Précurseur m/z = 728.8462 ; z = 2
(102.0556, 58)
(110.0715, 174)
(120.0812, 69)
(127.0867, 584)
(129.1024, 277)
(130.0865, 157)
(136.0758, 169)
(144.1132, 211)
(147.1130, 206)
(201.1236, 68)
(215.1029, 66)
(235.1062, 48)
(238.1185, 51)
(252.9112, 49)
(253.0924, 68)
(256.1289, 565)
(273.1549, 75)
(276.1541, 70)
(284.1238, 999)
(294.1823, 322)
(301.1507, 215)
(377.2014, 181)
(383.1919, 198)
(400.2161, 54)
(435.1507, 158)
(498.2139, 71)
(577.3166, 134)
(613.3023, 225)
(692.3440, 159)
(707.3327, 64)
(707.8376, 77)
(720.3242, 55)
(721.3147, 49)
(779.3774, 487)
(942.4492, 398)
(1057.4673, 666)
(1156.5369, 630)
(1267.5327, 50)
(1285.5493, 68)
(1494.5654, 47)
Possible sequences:
1. (carb)-KEVDYSDSLTEK (prob. 99%)
Modifications: carbamylation on the N-terminus
Chemical formula: C61H97N15O26
Calculated monoisotopic mass: 1455.6729 Da
Organism: Homo sapiens
Observed mass: 1455.678 Da
Order not fixed by the main ion series: K1-E2, S8-L9
Marked peaks: 284.12 = b2-NH3+, 1057.47 = y9+, 1156.54 = y10+, 779.38 = y7+, 942.45 = y8+, 129.10 = y1-H2O+, 301.15 = b2+, 144.11 = a1+, 147.11 = y1+, 383.19 = b3-NH3+, 377.20 = y3+, 136.08 = immonium Y, 692.34 = y6+, 130.09 = y1-NH3+, 577.32 = y5+, 273.15 = a2+, 498.21 = b4-NH3+, 276.15 = y2+, 201.12 = internal-SL, 215.10 = internal-VD, 102.06 = immonium E, 720.32 = precursor-NH3++, 400.22 = b3+

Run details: Source species: Homo sapiens. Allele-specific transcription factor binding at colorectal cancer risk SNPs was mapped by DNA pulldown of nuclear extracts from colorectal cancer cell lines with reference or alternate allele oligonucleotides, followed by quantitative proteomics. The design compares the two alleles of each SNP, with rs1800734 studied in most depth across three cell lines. Experimental condition: strain: LoVo. The sample was digested using trypsin. Peptides were fragmented with HCD.